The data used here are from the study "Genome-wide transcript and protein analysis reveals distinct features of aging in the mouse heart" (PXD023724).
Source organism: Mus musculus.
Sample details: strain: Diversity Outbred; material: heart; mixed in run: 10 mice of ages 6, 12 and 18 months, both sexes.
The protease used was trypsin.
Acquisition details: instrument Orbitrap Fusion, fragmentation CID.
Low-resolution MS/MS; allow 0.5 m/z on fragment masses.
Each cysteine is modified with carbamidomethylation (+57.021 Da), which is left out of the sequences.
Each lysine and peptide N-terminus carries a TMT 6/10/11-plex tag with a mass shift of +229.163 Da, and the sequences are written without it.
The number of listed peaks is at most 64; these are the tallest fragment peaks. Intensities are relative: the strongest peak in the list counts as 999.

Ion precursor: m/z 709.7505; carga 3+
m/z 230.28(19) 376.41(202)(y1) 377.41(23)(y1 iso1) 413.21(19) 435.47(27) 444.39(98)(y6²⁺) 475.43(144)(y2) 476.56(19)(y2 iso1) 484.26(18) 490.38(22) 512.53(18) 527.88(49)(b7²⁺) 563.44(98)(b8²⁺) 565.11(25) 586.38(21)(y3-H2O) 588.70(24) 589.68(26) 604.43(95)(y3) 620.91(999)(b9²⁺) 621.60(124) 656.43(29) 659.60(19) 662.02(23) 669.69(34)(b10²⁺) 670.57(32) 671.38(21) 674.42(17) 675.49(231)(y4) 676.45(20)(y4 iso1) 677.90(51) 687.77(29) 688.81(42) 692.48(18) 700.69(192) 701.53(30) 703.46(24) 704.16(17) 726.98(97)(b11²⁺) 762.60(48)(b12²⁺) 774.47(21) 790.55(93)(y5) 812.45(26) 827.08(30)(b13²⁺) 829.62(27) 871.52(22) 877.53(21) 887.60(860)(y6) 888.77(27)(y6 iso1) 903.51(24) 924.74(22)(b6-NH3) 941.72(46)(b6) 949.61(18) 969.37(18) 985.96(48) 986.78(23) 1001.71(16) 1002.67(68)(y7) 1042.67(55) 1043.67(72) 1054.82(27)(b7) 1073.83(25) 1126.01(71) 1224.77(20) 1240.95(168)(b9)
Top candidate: IRLTVELADPDAEVK, confident
Modified residues: only the fixed ones
Theoretical neutral mass: 2126.2353 Da
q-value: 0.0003
Taxon: Mus musculus
Observed mass: 2126.230 Da